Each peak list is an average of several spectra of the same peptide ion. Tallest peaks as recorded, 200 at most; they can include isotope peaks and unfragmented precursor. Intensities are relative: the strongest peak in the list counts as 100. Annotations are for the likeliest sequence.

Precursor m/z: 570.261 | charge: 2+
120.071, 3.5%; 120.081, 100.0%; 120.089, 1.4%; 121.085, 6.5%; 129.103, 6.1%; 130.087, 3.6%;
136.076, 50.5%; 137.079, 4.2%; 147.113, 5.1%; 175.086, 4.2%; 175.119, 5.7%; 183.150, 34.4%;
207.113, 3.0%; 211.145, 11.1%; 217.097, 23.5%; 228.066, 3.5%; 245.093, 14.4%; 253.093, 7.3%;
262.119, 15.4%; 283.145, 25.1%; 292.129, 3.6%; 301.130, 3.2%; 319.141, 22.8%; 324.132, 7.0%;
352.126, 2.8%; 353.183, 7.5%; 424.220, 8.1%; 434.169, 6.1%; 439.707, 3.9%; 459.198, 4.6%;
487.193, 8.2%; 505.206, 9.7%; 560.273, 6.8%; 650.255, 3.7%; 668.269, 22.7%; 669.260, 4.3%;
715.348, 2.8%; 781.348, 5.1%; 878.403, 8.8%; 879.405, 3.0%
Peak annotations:
319.141 y2 +HY
434.169 y3 +D
505.206 y4 +A
668.269 y5 +Y
781.348 y6 +I
878.403 y7 +P
439.707 y7(2+)
262.119 b2 +FN
301.130 y2-H2O
487.193 y4-H2O
650.255 y5-H2O
245.093 b2-NH3
183.150 int. PI-CO
211.145 int. PI
253.093 int. DH
324.132 int. ADH
560.273 int. PIYAD
120.081 immonium F
136.076 immonium Y
121.085 immonium F isotope
137.079 immonium Y isotope
879.405 y7 isotope
Candidates:
#1 FNPIYADHY, 0.99
Monoisotopic mass: 1138.5084 Da; Matched intensity: 75%; Cleavages seen: 6 of 8; Protein match: Biodegradative arginine decarboxylase (adiA, P28629)

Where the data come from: Species: Escherichia coli. The spectra were recorded with HCD fragmentation.